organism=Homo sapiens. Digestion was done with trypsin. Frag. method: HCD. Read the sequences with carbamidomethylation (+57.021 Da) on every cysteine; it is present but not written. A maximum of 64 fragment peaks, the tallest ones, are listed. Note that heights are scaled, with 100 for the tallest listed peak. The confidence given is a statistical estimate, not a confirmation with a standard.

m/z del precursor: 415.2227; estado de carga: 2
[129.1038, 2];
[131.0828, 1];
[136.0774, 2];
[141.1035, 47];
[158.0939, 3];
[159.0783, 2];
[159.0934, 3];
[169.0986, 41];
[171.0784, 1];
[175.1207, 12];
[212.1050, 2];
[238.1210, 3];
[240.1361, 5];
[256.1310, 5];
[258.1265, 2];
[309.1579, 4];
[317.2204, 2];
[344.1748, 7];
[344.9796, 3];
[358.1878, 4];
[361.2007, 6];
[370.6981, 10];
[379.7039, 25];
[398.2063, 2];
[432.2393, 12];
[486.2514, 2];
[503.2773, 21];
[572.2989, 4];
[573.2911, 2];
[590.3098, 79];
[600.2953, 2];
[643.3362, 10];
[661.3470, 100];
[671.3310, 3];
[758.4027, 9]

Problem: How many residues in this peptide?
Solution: Peptide length = 8 residues.

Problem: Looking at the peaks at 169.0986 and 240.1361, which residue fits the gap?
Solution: The residue mass of alanine (A) is 71.0371, which matches the gap of 71.0375.

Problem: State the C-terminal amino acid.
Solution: Arginine, symbol R.

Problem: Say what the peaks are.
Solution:
y1	175.1207
y2	361.2007
y3	432.2393
y4	503.2773
y5	590.3098
y6	661.3470
y7	758.4027
y7(2+)	379.7039
b2	169.0986
b3	240.1361
b5	398.2063
y1-NH3	158.0939
y2-NH3	344.1748
y4-NH3	486.2514
y5-H2O	572.2989
y6-H2O	643.3362
y7-H2O(2+)	370.6981
b4-H2O	309.1579
a2	141.1035
int. AS-CO	131.0828
int. AS	159.0783
int. PAS-H2O	238.1210
int. PAS	256.1310
int. AW	258.1265
immonium W	159.0934

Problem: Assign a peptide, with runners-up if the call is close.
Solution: APASAAWR, probability 0.99

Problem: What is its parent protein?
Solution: Surfeit locus protein 1 (SURF1, Q15526), residues 19 to 26.